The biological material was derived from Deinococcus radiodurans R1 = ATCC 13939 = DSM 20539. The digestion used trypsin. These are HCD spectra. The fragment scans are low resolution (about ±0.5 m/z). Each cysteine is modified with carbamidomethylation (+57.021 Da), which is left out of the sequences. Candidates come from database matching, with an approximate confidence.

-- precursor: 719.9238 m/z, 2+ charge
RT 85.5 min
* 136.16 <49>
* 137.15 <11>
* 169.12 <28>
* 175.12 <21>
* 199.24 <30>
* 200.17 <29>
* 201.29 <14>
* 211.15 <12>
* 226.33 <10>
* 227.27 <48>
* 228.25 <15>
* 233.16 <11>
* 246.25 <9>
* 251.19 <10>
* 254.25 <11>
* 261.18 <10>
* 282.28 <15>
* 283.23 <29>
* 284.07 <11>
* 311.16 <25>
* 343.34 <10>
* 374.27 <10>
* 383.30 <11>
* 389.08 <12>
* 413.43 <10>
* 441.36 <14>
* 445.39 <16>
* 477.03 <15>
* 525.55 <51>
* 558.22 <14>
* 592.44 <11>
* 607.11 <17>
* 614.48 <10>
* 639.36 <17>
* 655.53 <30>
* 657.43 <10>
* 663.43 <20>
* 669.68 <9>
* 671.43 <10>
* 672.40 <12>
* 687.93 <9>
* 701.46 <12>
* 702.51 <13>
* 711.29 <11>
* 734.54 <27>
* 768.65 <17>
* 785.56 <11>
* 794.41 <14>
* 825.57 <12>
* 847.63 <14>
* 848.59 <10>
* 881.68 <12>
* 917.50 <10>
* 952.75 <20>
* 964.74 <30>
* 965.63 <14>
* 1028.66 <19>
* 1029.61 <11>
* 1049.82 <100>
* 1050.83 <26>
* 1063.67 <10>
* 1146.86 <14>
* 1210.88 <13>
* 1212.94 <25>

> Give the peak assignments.
y1 +R = 175.12, y5 = 655.53, y6 +L = 768.65, y7 +L = 881.68, y8 +A = 952.75, y8^2 = 477.03, y9 +P = 1049.82, y9^2 = 525.55, y10 +Y = 1212.94, y10^2 = 607.11, b2 +LL = 227.27, b6 = 671.43, a2 = 199.24, prec-H2O^2 = 711.29, immonium Y = 136.16, y9 iso1 = 1050.83

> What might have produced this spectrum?
LLYPALLTHIER
Reliability: almost certain
Also possible: none in contention

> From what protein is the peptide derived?
Uncharacterized protein (DR_1116, Q9RVB3), residues 200 to 211.

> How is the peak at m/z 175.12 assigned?
m/z 175.12 = y1; the last residue (R), charge 1+.